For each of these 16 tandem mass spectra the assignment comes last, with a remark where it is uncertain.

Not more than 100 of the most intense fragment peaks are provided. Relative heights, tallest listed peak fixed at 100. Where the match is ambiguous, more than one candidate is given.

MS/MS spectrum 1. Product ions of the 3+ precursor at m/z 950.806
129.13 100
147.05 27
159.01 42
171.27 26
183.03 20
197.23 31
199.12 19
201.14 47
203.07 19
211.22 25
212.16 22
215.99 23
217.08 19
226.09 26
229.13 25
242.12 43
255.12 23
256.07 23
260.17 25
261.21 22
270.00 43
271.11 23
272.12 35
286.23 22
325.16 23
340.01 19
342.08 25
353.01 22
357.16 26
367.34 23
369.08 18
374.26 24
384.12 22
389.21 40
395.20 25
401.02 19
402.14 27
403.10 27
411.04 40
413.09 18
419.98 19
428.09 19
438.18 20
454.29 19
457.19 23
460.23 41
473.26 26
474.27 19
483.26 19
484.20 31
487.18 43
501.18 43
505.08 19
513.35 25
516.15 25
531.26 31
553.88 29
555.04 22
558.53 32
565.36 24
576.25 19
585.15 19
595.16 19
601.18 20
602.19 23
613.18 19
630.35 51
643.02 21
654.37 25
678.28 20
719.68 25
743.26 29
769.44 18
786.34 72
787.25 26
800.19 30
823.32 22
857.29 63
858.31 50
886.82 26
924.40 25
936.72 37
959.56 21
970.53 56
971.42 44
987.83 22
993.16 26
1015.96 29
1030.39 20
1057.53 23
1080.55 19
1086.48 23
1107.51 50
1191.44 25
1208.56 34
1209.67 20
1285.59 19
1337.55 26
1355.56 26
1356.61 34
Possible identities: {"KLGCEVLGVSVDS[+79.9663]QFTHLAWINTPR": "more likely than not", "KLGCEVLGVS[+79.9663]VDSQFTHLAWINTPR": "less likely"}
The peaks do not settle the modification site.
Protein match: Peroxiredoxin-2 (Prdx2, Q61171); Neutral mass: 2849.396 Da
Matched peaks, taking the likeliest candidate:
y2: 272.12
y4: 487.18
y6: 786.34
y7: 857.29
y8: 970.53
y9: 1107.51
y10: 1208.56
y11: 1355.56
b2: 242.12
b4: 402.14
b5: 531.26
b6: 630.35
b7: 743.26
y2-NH3: 255.12
b4-H2O: 384.12
b16-H3PO4++: 823.32
a11: 1057.53
W immonium: 159.01
y6 isotope: 787.25
y10 isotope: 1209.67

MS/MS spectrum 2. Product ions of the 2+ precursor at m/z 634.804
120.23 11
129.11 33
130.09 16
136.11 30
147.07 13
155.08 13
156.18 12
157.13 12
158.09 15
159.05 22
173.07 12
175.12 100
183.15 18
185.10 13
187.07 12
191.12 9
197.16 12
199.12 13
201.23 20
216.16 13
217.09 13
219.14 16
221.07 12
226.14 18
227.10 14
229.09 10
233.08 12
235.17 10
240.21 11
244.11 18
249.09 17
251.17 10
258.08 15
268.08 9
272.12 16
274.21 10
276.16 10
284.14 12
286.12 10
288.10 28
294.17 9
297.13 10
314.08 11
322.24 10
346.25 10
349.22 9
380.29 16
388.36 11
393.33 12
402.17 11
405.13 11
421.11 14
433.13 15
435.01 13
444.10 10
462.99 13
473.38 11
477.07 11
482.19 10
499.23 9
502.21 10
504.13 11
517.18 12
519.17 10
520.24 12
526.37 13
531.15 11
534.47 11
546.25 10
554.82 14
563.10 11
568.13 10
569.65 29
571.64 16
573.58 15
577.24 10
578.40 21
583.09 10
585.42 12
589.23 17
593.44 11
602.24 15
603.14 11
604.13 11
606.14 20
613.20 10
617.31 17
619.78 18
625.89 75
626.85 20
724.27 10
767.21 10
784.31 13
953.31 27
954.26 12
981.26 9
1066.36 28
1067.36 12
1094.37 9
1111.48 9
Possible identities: {"EALLRT[+79.9663]AEER at M+1": "highly likely"}
Neutral mass: 1267.593 Da (M+1 peak)
Matched peaks:
y1: 175.12
y3: 433.13
y4: 504.13
b2: 201.23
b3: 314.08
y1-H2O: 157.13
b2-H2O: 183.15
a2: 173.07
a3 or y2-H2O: 286.12
precursor-H3PO4++: 585.42

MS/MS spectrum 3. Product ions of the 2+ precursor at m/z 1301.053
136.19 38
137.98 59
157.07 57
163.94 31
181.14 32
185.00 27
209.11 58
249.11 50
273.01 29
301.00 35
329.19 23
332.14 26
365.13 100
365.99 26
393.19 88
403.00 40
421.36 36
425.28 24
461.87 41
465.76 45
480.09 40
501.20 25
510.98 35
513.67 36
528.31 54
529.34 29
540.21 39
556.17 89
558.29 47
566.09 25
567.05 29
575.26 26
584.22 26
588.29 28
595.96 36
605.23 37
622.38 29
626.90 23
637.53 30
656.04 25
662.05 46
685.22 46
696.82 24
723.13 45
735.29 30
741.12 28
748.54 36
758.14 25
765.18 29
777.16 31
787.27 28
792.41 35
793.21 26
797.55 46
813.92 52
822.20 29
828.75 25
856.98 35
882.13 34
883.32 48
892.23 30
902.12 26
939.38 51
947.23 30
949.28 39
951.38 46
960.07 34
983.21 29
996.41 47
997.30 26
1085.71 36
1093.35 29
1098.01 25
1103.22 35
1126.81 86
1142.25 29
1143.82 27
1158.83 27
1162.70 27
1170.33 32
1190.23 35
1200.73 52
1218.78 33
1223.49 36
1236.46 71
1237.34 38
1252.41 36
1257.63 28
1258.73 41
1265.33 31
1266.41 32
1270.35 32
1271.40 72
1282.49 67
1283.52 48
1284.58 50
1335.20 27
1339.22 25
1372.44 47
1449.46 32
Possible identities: not identified
Neutral mass: 2600.091 Da

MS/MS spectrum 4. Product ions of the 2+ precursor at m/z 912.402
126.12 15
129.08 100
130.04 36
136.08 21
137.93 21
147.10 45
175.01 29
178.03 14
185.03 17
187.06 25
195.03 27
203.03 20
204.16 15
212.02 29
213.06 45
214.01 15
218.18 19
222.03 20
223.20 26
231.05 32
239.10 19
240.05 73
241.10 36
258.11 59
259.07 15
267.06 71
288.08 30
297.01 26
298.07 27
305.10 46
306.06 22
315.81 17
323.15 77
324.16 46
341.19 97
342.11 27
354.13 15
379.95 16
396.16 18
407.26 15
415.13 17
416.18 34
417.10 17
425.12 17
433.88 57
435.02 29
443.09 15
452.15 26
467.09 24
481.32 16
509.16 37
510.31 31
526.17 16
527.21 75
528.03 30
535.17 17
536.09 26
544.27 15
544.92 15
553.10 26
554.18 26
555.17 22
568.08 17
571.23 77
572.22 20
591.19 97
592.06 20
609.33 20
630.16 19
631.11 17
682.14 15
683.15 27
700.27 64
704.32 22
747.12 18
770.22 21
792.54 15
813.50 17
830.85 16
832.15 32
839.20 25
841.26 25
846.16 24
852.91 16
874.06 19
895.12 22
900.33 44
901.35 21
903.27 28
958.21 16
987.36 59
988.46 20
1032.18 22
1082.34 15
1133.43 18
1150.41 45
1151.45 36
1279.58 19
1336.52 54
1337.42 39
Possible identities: none found
Neutral mass: 1822.789 Da

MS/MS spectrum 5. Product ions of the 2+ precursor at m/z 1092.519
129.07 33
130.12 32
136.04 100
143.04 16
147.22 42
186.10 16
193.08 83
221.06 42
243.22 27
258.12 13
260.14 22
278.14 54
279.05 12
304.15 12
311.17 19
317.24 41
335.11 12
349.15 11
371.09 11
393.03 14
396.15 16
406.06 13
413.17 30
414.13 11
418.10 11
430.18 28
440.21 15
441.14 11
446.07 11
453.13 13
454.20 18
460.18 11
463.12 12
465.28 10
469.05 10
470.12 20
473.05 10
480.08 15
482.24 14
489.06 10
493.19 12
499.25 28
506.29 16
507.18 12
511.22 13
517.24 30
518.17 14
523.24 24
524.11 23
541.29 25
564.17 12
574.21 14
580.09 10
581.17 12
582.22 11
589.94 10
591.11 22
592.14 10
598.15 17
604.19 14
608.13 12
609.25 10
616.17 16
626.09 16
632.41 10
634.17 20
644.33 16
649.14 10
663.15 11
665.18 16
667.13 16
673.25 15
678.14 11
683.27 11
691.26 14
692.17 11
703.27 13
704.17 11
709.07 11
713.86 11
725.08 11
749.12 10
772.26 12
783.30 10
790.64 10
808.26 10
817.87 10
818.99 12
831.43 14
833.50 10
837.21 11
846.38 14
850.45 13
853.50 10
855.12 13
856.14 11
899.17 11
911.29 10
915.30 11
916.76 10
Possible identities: unassigned
Neutral mass: 2183.023 Da

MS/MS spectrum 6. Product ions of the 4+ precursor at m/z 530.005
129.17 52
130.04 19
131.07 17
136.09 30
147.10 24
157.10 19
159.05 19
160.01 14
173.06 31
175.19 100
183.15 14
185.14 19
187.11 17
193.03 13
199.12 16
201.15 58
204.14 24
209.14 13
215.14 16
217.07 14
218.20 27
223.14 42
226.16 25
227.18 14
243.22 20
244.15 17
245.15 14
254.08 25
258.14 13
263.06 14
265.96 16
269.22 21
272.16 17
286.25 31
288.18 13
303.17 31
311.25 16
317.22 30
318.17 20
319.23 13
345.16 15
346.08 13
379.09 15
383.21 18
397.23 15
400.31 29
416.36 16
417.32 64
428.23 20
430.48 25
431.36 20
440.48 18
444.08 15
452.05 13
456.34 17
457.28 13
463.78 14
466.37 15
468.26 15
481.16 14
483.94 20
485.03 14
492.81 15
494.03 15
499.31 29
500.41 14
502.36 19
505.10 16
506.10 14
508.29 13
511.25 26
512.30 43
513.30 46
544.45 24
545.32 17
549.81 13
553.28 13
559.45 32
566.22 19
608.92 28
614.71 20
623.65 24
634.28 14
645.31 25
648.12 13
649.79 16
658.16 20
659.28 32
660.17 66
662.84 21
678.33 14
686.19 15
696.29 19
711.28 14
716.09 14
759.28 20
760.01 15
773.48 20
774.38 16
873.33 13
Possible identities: no peptide assigned
Neutral mass: 2115.991 Da

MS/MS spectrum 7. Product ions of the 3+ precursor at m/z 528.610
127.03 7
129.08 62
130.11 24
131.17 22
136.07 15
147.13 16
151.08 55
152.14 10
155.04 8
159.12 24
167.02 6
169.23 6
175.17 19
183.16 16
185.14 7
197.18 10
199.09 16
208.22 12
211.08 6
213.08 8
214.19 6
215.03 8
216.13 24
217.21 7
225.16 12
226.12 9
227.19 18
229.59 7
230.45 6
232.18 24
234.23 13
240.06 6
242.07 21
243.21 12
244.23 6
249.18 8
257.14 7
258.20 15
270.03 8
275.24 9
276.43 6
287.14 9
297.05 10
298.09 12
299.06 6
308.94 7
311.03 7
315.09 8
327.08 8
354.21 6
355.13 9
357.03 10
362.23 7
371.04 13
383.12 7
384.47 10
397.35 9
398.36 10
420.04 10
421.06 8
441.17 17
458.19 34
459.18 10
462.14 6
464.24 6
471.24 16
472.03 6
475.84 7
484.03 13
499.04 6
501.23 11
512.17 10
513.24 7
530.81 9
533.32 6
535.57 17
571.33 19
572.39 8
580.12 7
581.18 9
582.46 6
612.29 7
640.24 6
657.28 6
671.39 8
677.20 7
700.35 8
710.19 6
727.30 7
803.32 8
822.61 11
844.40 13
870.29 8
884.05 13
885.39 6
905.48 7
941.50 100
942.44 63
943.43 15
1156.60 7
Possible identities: {"KLRSSQALS[+79.9663]TDGLK": "more likely than not", "KLRSSQALST[+79.9663]DGLK": "less likely"}
The peaks do not settle the modification site.
Protein match: Kinesin-like protein KIF27 (Kif27, Q7M6Z4); Neutral mass: 1582.808 Da
Matched peaks, taking the likeliest candidate:
y1: 147.13
y3++: 159.12
y5: 533.32
b3: 398.36
y1-H2O: 129.08
y9-H3PO4++: 458.19
y10-H3PO4++: 501.23
b2-NH3: 225.16
b2 or y2-H2O: 242.07

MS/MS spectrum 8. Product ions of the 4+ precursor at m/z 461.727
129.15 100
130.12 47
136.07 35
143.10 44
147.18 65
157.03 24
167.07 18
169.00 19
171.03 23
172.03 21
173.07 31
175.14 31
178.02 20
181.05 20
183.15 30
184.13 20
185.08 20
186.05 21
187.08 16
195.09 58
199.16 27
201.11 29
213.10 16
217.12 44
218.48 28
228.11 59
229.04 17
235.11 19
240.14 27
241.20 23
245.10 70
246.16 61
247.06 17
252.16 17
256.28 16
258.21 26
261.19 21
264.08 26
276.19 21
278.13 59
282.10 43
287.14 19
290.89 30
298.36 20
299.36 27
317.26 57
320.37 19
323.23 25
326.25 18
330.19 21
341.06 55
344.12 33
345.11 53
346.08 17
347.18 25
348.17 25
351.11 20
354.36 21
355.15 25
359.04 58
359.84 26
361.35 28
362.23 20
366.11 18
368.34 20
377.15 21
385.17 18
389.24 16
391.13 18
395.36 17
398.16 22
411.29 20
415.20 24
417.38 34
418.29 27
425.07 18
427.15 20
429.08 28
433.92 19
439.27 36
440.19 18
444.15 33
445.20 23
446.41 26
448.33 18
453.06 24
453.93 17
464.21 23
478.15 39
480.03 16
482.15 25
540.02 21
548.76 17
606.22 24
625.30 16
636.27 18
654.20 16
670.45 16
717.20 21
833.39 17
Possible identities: unidentified
Neutral mass: 1842.879 Da

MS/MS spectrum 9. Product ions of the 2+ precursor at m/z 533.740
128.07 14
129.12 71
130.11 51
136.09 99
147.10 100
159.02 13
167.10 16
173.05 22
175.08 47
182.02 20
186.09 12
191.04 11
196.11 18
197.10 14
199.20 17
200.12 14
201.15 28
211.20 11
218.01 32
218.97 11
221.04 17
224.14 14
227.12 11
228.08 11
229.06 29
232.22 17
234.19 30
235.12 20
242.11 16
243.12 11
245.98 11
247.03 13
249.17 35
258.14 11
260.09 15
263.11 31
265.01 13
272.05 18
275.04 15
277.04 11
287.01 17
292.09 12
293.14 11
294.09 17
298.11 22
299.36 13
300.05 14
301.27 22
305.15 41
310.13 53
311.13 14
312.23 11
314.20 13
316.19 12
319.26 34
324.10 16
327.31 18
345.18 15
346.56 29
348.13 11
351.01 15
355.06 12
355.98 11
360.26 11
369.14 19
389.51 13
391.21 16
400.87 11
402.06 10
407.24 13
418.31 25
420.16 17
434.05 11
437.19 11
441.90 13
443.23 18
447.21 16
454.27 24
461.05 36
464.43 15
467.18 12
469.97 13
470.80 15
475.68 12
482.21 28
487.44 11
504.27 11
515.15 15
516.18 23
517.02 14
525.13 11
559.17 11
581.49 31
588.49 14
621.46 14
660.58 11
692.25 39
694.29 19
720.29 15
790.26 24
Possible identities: unidentified
Neutral mass: 1065.465 Da

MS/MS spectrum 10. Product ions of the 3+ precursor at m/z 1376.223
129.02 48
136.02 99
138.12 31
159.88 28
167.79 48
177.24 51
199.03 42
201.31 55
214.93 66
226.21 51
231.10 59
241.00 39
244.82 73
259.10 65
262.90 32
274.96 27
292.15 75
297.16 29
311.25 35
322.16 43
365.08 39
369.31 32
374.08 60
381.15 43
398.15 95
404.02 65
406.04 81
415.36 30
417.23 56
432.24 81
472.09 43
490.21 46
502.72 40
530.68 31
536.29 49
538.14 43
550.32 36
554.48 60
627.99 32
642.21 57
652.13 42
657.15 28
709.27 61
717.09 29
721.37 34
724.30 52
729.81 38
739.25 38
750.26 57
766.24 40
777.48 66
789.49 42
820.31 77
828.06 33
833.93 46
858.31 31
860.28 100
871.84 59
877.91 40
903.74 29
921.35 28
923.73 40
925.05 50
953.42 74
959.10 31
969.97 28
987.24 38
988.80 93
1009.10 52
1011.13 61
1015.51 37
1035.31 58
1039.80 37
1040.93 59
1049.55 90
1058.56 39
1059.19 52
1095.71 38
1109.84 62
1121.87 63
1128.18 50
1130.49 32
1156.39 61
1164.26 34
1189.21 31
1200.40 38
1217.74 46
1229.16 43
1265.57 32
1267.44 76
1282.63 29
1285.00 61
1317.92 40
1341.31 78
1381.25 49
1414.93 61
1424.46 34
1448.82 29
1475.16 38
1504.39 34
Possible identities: no confident match
Neutral mass: 4125.647 Da

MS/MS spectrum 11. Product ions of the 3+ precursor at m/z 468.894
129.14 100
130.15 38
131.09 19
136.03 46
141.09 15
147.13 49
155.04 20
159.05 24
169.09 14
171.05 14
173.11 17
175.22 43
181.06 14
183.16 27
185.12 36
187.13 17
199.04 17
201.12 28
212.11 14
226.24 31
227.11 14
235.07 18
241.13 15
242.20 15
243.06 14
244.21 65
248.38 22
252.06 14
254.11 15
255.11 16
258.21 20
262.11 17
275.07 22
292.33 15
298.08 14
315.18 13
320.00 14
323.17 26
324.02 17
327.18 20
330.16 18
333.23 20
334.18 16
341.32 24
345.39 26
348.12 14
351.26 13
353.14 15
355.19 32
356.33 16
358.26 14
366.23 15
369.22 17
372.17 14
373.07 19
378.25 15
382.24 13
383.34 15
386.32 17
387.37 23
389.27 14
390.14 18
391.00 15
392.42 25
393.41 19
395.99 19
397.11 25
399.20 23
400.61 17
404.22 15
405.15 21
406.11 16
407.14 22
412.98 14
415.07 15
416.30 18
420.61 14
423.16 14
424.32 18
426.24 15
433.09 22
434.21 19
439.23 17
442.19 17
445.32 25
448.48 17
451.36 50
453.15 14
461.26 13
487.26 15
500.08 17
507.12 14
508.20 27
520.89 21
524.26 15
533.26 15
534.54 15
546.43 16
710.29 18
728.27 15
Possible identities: unassigned
Neutral mass: 1403.660 Da

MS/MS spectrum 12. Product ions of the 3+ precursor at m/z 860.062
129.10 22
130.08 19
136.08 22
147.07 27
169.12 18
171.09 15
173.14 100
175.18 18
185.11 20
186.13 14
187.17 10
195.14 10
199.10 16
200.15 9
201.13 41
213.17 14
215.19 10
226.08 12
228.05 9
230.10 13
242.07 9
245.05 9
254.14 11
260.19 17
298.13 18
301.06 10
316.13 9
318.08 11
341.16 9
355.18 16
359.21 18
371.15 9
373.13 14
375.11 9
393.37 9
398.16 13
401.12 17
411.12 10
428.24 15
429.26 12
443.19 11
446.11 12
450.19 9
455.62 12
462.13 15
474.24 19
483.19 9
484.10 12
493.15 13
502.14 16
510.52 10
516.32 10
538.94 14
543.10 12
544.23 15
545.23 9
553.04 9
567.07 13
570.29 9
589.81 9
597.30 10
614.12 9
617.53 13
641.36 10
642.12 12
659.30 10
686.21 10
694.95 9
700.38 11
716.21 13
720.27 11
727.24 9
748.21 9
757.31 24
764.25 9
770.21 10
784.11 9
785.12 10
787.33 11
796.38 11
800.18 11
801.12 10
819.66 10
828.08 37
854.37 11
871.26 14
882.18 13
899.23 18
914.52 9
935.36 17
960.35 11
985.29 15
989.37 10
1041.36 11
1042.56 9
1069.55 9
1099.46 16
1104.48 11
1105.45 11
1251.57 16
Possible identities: not identified
Neutral mass: 2577.164 Da

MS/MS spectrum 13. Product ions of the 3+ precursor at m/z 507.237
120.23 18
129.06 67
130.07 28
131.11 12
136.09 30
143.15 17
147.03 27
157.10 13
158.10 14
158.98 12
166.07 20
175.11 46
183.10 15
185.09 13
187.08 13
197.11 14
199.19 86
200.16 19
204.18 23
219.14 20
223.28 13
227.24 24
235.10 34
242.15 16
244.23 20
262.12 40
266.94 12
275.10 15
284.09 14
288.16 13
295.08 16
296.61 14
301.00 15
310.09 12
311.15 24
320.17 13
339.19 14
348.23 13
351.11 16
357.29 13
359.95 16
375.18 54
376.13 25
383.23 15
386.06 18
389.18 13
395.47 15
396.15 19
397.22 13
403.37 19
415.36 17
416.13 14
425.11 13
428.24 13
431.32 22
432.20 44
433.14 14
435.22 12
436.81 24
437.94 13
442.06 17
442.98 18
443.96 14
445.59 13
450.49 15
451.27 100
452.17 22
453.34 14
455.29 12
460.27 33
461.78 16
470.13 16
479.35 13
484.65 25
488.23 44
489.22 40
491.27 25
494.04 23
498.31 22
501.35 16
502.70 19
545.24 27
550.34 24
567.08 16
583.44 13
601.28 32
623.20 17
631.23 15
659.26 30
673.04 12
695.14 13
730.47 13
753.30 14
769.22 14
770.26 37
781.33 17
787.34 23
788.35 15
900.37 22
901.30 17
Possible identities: {"QS[+79.9663]LLLQT[+79.9663]SGVASR": "about even", "QS[+79.9663]LLLQTS[+79.9663]GVASR": "less likely", "QSLLLQT[+79.9663]S[+79.9663]GVASR": "less likely"}
The peaks do not settle the modification site.
Neutral mass: 1518.689 Da
Matched peaks, taking the likeliest candidate:
y1: 175.11
y2: 262.12
y4: 432.20
b3-H3PO4: 311.15
y4 isotope: 433.14

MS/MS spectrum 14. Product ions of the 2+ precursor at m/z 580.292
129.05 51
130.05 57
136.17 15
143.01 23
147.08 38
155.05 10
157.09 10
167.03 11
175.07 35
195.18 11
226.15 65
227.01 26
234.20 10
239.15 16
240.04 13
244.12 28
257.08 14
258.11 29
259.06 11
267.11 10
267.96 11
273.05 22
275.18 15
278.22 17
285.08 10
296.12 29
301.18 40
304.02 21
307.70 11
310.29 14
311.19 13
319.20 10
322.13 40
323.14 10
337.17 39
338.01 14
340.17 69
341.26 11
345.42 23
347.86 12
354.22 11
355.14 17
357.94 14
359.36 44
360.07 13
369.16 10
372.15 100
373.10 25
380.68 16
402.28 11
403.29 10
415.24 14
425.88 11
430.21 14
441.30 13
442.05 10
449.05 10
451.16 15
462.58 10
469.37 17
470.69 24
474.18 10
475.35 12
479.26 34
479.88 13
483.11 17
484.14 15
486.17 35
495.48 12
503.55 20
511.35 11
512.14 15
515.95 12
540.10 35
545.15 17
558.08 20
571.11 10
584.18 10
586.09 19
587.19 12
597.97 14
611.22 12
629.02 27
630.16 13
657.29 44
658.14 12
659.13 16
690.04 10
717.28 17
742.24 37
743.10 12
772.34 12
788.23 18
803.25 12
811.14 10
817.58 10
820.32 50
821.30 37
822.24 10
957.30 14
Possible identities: {"KY[+79.9663]ADVDKIK": "almost certain"}
Neutral mass: 1158.569 Da
Matched peaks:
y1: 147.08
y6: 717.28
y6++: 359.36
b2: 372.15
b4: 558.08
b5: 657.29
b6: 772.34
y1-H2O: 129.05
b2-H2O: 354.22
b2-NH3: 355.14
a3: 415.24
b2 isotope: 373.10
b5 isotope: 658.14

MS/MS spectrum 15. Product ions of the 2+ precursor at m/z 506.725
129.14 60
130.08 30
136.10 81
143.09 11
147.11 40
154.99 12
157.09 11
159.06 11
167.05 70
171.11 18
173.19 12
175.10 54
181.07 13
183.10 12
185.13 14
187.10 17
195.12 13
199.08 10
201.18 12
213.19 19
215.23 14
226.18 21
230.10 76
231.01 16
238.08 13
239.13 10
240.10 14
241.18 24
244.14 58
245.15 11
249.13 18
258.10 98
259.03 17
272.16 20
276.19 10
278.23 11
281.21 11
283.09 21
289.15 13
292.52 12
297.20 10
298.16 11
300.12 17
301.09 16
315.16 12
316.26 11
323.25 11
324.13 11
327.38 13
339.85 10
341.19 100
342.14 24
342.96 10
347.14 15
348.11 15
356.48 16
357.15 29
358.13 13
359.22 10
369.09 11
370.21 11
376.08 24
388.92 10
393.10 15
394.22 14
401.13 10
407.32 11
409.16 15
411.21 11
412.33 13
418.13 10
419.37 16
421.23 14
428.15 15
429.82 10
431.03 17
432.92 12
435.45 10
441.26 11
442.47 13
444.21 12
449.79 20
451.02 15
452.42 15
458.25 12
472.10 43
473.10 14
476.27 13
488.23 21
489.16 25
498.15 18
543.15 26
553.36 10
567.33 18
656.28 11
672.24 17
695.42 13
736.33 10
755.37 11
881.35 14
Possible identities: {"LVQES[+79.9663]SNR": "highly likely", "LVQESS[+79.9663]NR": "less likely"}
The peaks do not settle the modification site.
Protein match: Nesprin-1 (Syne1, Q6ZWR6); Neutral mass: 1011.435 Da
Matched peaks, taking the likeliest candidate:
y1: 175.10
y2: 289.15
y3: 376.08
y4: 543.15
y5: 672.24
b2: 213.19
b3: 341.19
y1-H2O: 157.09
y7-H2O: 881.35
b2-H2O: 195.12
b3-H2O: 323.25
a2: 185.13
y2-NH3 or y4++: 272.16

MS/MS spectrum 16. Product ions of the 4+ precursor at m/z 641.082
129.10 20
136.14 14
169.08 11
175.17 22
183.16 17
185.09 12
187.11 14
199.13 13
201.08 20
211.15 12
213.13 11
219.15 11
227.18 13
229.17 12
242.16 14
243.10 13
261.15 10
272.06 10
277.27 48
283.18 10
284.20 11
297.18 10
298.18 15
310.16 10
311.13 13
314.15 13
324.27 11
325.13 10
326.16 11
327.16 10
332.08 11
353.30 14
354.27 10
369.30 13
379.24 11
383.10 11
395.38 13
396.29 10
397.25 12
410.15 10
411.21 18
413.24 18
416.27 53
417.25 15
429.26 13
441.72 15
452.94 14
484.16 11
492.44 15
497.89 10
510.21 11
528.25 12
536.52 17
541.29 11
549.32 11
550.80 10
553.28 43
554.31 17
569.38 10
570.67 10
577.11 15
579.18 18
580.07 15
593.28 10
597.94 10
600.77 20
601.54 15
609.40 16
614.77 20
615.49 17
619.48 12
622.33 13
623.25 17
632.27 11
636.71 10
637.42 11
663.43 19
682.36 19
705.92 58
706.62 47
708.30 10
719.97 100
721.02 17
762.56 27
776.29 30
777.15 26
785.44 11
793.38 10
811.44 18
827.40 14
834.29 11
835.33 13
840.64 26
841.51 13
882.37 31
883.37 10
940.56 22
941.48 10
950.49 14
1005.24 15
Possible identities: {"AT[+79.9663]QVEPLLPAGAPLLQAEEHGLAR": "almost certain"}
Protein match: La-related protein 1 (Larp1, Q6ZQ58); Neutral mass: 2560.299 Da
Matched peaks:
y1: 175.17
y4: 416.27
y5: 553.28
y5++: 277.27
y6: 682.36
y7: 811.44
y8: 882.37
b13++: 663.43
b14++: 719.97
b16++: 840.64
b18++: 940.56
b19++: 1005.24
y2-NH3: 229.17
y7-H2O: 793.38
b3-H3PO4: 283.18
y4 isotope: 417.25
y5 isotope: 554.31
y8 isotope: 883.37

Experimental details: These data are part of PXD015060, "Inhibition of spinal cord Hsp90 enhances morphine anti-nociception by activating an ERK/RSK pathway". The biological source of the sample is Mus musculus. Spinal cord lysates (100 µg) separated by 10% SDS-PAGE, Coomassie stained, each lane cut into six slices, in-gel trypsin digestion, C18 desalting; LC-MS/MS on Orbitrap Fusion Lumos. Measured on Orbitrap Fusion Lumos. MS2 resolution: low (0.5 m/z tolerance).